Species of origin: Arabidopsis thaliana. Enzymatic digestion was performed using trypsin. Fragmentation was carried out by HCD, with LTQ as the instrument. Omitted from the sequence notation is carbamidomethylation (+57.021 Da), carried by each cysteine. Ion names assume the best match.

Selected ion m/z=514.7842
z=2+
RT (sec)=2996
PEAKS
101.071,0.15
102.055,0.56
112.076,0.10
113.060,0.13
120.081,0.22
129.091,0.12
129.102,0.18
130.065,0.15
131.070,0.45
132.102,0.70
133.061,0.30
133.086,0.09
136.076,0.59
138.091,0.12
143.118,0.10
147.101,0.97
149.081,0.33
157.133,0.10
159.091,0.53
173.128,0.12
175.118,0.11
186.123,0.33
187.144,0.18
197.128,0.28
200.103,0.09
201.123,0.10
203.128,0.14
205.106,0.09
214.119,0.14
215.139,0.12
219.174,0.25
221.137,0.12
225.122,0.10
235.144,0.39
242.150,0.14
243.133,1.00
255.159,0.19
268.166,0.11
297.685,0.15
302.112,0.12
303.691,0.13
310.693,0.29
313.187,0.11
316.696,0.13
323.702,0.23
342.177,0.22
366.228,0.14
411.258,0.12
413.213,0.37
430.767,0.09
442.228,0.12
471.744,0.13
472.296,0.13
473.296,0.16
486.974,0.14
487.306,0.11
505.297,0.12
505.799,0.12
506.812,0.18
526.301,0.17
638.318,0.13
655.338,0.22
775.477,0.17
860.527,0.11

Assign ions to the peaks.
132.102	y1
214.119	b2
342.177	b3
413.213	b4
526.301	b5
655.338	b6
243.133	y2-H2O
638.318	b6-NH3
186.123	a2
313.187	internal QAL
442.228	internal QALE
101.071	imm Q
102.055	imm E

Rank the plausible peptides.
#1 NVQALEIEL	99%

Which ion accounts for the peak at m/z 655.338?
The ion observed at m/z 655.338 is b6. It represents the first 6 residues (NVQALE), charge 1+.

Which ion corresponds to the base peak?
The peak at m/z 243.133 is the ion y2-H2O, which here means the last 2 residues (EL), charge 1+ after loss of water.

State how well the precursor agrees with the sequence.
The mass error is -1.1 ppm, as the calculated m/z is 514.7848.